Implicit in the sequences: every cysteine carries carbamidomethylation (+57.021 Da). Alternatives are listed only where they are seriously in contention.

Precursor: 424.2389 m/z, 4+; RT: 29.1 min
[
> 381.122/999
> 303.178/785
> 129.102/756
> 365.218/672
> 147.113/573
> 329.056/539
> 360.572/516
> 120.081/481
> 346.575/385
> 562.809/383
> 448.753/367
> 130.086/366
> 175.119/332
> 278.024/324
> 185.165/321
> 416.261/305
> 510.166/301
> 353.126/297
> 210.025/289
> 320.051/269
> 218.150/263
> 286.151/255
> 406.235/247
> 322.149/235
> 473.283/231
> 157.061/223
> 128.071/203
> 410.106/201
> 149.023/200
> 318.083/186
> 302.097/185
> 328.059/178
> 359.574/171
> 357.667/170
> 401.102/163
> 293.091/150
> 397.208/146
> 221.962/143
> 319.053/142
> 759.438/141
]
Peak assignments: 175.119: y1, 303.178: y2, 416.261: y3, 473.283: y4, 759.438: b6, 448.753: b7^2, 562.809: b9^2, 286.151: y2-NH3, 397.208: EPGL internal, 120.081: imm(F)
Candidates:
#1 KIQELFHVEPGLQR, probability 99%
Modifications: none | Error: -2.7 ppm | Share of listed intensity explained: 26% | Bond coverage: 7 of 13 | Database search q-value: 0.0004 | Source protein: E3 ubiquitin-protein ligase UHRF1 (UHRF1, Q96T88) | Position in protein: 31-44 | Taxon: Homo sapiens | Precursor neutral mass: 1692.926 Da | Order not shown by the fragments: K1-F6, V8-E9

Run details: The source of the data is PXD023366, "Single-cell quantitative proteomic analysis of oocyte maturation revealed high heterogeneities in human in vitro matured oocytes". The sample analysed here came from Homo sapiens. Sample conditions: material: oocyte (single cell); time: metaphase II; treatment: in vivo maturation. Enzymatic digestion was performed using trypsin. These are HCD spectra acquired on Q Exactive HF.